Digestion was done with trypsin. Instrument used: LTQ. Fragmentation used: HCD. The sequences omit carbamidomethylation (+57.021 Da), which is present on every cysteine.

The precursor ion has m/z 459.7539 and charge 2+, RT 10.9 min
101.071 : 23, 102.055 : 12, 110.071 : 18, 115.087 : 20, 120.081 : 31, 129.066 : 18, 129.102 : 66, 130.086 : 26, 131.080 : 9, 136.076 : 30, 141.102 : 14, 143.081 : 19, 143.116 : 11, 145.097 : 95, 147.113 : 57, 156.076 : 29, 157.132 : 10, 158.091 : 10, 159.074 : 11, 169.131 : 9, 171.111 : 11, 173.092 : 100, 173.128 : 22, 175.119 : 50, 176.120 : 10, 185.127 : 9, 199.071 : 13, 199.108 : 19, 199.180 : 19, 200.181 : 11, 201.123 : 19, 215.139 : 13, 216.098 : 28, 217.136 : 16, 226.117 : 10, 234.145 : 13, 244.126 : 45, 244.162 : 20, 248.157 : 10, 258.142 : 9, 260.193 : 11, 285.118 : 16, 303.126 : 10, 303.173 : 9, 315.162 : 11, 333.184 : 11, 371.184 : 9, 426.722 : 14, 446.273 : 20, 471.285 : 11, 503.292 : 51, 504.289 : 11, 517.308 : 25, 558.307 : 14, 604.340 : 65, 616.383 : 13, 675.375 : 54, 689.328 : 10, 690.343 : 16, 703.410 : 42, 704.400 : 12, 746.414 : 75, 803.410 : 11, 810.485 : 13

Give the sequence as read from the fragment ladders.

The precursor's neutral mass is 917.493 Da, given m/z 459.7539 and charge 2+.

y series, C-terminal end first, starting from the mass of water plus a proton (19.018):
y1 175.119: +156.101 = R
y3 333.184: +158.065 = maybe A + S, or G + T; order not shown
y4 446.273: +113.089 = L/I
y5 517.308: +71.035 = A
y6 604.340: +87.032 = S
y7 675.375: +71.035 = A
y8 746.414: +71.039 = A
Last y ion to whole peptide (MH+): 172.09 = maybe A + T; order not shown

b series | from N-terminus | start H+ (1.007):
b2 173.092: +172.085 = maybe A + T; order not shown
b3 244.126: +71.034 = A
b4 315.162: +71.036 = A

Putting the steps together: <gap 172.085>AASAL<gap 158.065>R. This is not a full sequence. L = Leu or Ile.

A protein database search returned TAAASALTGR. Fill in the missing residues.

172.085 Da is TA, whose residues add up to 172.085.
158.065 Da is TG, whose residues add up to 158.069.
Whole peptide: calculated 917.493 Da, measured 917.493.

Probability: 99%
Identified fragments: 175.119 [y1]; 333.184 [y3]; 446.273 [y4]; 517.308 [y5]; 604.340 [y6]; 675.375 [y7]; 746.414 [y8]; 173.092 [b2]; 244.126 [b3]; 315.162 [b4]; 158.091 [y1-NH3]; 226.117 [b3-H2O]; 145.097 [a2]; 176.120 [y1 isotope]